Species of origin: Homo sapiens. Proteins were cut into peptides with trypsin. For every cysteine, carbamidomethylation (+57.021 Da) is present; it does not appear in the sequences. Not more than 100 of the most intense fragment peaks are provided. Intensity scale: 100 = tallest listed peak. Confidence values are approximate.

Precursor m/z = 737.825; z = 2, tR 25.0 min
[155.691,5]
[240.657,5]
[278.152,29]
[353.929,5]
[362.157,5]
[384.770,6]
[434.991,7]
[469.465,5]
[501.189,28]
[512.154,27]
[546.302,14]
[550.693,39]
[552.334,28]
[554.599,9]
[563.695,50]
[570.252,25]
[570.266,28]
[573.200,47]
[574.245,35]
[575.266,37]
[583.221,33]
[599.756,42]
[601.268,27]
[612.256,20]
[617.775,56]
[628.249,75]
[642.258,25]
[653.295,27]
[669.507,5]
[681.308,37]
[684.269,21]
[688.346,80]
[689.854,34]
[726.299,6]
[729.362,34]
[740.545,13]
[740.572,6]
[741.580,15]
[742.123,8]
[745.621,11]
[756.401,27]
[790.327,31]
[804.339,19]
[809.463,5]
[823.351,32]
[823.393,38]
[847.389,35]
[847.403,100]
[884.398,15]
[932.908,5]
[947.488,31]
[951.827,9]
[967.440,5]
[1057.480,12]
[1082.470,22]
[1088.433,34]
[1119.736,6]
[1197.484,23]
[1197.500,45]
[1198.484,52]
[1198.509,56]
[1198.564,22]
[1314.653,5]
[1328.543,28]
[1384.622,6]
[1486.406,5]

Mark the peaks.
278.152 is y2+ +MK, 653.295 is y5+ +PYD, 847.403 is y7+ +PP, 628.249 is b4+, 1082.470 is b8+, 1197.500 is b9+ +D, 1328.543 is b10+ +M, 512.154 is b3-NH3+, 804.339 is b6-H2O+, 501.189 is a3+, 1198.509 is b9+ 13C

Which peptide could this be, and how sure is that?
Y(+79.97)REVPPPYDMK [0.99]

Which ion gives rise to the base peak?
You are looking at y7+ at m/z 847.403, which corresponds to the last 7 residues (PPPYDMK), charge 1+.

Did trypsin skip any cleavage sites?
Number missed: 1, directly after R2.

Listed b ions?
b4, b8, b9 and b10.

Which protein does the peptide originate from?
E3 ubiquitin-protein ligase RBBP6 (RBBP6, Q7Z6E9), residues 799 to 809.